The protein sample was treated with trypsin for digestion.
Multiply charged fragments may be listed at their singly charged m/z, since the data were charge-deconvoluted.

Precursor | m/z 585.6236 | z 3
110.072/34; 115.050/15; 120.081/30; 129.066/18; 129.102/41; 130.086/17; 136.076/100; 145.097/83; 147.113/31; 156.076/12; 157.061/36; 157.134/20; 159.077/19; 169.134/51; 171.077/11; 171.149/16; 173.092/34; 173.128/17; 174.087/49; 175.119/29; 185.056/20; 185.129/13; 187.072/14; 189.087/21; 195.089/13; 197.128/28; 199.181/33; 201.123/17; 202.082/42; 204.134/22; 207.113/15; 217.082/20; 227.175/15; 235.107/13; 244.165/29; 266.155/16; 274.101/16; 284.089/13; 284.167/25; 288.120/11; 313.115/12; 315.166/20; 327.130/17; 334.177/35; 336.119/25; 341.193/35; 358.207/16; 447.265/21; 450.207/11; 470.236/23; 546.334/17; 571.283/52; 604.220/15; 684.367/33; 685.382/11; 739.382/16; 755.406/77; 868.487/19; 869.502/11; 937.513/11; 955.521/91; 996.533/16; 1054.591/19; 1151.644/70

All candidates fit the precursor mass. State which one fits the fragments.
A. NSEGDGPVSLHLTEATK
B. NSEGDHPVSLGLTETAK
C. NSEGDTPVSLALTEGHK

NSEGDTPVSLALTEGHK, candidate C. Matching the b and y ions to the spectrum gives 3 for A, 3 for B and 12 for C.

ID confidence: confident, 99%
Peak labels: 110.072 = immonium H | 129.102 = y1-H2O | 130.086 = y1-NH3 | 147.113 = y1 | 157.134 = internal LA-CO | 159.077 = internal EG-CO | 169.134 = internal PV-CO | 173.128 = internal SL-CO | 174.087 = a2 | 185.056 = b2-NH3 | 185.129 = internal LA | 187.072 = internal EG | 189.087 = internal SE-CO | 195.089 = internal GH | 197.128 = internal PV | 201.123 = internal SL | 202.082 = b2 | 217.082 = internal SE | 274.101 = internal SEG | 288.120 = internal TEG | 313.115 = b3-H2O | 334.177 = y6-NH3^2+ | 341.193 = y3 | 470.236 = y4 | 571.283 = y5 | 604.220 = b6 | 684.367 = y6 | 755.406 = y7 | 868.487 = y8 | 937.513 = y9-H2O | 955.521 = y9 | 1054.591 = y10 | 1151.644 = y11